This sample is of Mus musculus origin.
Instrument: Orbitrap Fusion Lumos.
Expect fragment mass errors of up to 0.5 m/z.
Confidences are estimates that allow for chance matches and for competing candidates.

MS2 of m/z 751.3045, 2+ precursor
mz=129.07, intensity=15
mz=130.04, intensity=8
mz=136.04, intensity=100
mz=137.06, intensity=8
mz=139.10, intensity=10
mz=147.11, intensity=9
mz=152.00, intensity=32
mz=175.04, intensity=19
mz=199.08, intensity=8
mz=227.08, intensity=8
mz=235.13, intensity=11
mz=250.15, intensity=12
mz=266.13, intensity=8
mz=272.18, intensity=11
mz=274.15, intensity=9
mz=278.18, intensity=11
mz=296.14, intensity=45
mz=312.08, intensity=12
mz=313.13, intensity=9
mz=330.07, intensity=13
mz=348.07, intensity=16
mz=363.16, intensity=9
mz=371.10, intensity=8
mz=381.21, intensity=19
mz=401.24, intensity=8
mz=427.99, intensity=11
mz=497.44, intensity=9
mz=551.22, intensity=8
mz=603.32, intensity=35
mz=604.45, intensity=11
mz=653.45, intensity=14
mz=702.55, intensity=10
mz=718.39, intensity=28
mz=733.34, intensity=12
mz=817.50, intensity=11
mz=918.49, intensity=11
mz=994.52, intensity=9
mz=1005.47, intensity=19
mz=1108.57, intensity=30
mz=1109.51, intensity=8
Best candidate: S(ph)PECSTVDGGSQVR
Estimated probability: 99%
Mods: phosphorylation on S1 | Mass error: +1.9 ppm | Matched intensity: 37% | Bond coverage: 8 of 13 | Protein match: Protein phosphatase 1 regulatory subunit 12C (Ppp1r12c, Q3UMT1) | Species: Mus musculus | Measured neutral mass: 1500.594 Da
What each peak is:
m/z 175.04: y1
m/z 274.15: y2
m/z 603.32: y6
m/z 718.39: y7
m/z 817.50: y8
m/z 918.49: y9
m/z 1005.47: y10
m/z 1108.57: y11
m/z 296.14: b3-H3PO4
m/z 702.55: precursor-H3PO4^2
m/z 604.45: y6 M+1
m/z 1109.51: y11 M+1